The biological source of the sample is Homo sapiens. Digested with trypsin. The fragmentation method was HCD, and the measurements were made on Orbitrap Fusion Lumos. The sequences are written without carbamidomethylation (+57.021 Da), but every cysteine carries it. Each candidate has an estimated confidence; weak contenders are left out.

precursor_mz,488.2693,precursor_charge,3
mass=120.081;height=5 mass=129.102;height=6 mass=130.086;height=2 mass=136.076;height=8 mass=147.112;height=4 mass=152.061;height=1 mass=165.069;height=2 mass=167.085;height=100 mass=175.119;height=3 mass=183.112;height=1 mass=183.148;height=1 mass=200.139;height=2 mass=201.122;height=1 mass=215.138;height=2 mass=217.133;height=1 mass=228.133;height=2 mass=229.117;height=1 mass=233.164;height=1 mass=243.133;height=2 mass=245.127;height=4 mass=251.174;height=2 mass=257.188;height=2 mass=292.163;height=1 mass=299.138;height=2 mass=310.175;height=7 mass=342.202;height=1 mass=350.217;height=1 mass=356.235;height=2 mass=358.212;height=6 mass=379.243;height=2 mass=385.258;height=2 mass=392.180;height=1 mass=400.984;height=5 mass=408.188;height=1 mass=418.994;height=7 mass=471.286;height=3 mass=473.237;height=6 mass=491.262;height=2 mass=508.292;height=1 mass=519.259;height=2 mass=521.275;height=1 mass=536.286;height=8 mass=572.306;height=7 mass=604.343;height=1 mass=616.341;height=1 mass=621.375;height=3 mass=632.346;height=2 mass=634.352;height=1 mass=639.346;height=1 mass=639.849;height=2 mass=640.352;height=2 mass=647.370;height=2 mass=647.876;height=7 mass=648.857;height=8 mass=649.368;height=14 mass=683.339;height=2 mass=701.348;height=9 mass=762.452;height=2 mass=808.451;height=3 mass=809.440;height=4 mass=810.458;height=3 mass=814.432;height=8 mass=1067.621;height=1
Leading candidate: KYPFILEVYYK 0.99
Molecular formula: C75H107N13O17
Precursor mass error: -3.2 ppm
Share of listed intensity explained: 36%
Backbone bonds with an ion: 8 of 10
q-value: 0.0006
Source protein: Protein CEBPZOS (CEBPZOS, A8MTT3)
Protein positions: 47-57
Measured neutral mass: 1461.786 Da
Ion assignments:
b5+: 649.368
y5+: 701.348
b4+: 536.286
y6+: 814.432
Y immonium: 136.076
y2+: 310.175
y4+: 572.306
y3+: 473.237
y1-H2O+: 129.102
int(PFI): 358.212
F immonium: 120.081
y1+: 147.112
a5+: 621.375
b4-NH3+: 519.259
y5-H2O+: 683.339
y1-NH3+: 130.086
b5-NH3+: 632.346
b6+: 762.452
int(YPFI): 521.275
int(EVY): 392.180
a4+: 508.292
int(YPF): 408.188
b2+: 292.163
int(LEV): 342.202